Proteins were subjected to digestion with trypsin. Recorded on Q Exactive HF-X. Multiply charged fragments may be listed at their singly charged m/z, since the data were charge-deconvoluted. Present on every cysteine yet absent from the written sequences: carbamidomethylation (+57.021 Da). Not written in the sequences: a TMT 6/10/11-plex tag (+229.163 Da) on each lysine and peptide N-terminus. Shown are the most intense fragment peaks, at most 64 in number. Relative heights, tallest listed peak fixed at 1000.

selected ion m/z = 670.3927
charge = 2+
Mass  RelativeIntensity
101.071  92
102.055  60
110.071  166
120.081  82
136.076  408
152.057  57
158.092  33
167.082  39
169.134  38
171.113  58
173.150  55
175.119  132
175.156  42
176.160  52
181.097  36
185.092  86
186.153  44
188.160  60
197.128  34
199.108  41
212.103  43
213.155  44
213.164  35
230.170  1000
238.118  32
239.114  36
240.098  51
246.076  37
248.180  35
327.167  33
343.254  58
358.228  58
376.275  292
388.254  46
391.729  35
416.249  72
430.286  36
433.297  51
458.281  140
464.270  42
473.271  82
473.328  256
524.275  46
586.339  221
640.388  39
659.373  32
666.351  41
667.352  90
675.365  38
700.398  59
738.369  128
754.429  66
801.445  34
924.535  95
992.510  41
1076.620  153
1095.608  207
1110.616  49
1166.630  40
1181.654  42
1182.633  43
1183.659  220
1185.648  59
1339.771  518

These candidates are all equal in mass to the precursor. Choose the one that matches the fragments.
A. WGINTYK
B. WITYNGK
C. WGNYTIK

Answer A: WGINTYK.

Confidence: 0.99
Peaks accounted for: 376.275: y1 | 640.388: y3 | 754.429: y4 | 924.535: y6 | 416.249: b1 | 473.271: b2 | 700.398: b4 | 801.445: b5 | 388.254: a1 | 1339.771: precursor | 136.076: immonium Y | 230.170: cleaved tag